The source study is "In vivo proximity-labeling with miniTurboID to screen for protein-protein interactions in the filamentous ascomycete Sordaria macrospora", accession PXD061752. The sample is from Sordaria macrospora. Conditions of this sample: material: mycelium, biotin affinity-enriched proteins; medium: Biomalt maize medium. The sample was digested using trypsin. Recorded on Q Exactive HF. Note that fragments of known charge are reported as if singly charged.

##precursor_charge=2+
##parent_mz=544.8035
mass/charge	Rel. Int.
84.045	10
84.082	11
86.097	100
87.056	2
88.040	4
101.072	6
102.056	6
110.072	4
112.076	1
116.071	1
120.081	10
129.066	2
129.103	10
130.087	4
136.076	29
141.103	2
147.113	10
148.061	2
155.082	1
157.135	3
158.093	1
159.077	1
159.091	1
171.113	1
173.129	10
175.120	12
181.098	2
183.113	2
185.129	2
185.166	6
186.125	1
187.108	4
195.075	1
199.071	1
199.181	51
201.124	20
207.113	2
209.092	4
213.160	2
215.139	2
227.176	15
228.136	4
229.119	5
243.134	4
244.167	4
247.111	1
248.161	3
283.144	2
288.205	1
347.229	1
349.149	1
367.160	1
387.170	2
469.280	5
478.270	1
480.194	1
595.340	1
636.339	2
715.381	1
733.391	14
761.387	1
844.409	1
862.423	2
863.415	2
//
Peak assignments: [(147.113, "y1 +K"), (248.161, "y2 +T"), (347.229, "y3 +V"), (478.270, "y4 +M"), (636.339, "y6 +GT"), (733.391, "y7 +P"), (227.176, "b2 +II"), (129.103, "y1-H2O"), (130.087, "y1-NH3"), (715.381, "y7-H2O"), (199.181, "a2"), (155.082, "internal-PG"), (159.077, "internal-GT"), (173.129, "internal-VT-CO"), (183.113, "internal-VT-H2O"), (201.124, "internal-VT"), (215.139, "internal-IE-CO"), (243.134, "internal-IE"), (387.170, "internal-PGTM"), (84.045, "imm. E-H2O"), (84.082, "imm. K-NH3"), (86.097, "imm. L/I"), (102.056, "imm. E")]
What it could be:
1. IIEPGTMVTK (prob. 99%)
PTMs: none; Chemical formula: C48H85N11O15S; Theoretical neutral mass: 1087.5947 Da; Precursor error: -2.1 ppm; Share of listed intensity explained: 67%; Backbone bonds with an ion: 7 of 9; Protein match: Proteinase inhibitor I78 (SMACR_03762, A0A8S8ZMD2); Protein positions: 50-59; Species: Sordaria macrospora